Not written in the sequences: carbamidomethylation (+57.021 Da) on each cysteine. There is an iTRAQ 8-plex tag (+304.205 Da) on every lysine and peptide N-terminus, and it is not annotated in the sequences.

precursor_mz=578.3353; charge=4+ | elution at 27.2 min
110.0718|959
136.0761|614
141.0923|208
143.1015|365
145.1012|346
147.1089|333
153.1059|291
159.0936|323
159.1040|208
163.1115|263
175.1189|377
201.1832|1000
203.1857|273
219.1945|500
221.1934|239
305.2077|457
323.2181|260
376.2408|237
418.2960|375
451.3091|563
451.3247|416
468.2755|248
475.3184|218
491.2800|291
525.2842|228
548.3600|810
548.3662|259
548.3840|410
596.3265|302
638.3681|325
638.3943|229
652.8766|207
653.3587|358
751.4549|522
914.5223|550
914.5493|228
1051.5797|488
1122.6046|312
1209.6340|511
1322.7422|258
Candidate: YGLIYHASLIGQAAPK
Confidence in the match: 0.99
Modifications: only the fixed ones; Error: -10.2 ppm; Matched intensity: 43%; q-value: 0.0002; Stretches of unproven order: I10-A14
Matched peaks: {"110.0718": "imm H", "136.0761": "imm Y", "305.2077": "whole tag", "451.3247": "y1", "468.2755": "b1", "525.2842": "b2", "548.3662": "y2", "596.3265": "b8-H2O^2+", "638.3681": "b3", "652.8766": "b9-H2O^2+", "751.4549": "b4", "914.5223": "b5", "1051.5797": "b6", "1122.6046": "b7", "1209.6340": "b8", "1322.7422": "b9"}

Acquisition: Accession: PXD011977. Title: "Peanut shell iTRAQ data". The specimen is from Arachis hypogaea. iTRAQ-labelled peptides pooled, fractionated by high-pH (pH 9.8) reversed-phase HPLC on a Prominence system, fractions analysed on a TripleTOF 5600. Recorded for this sample: run type: fraction series; material: shell; extract: high-pH reversed-phase peptide fraction; itraq channels: mixed treatment conditions. Proteins were subjected to digestion with trypsin. Measured on TripleTOF 5600.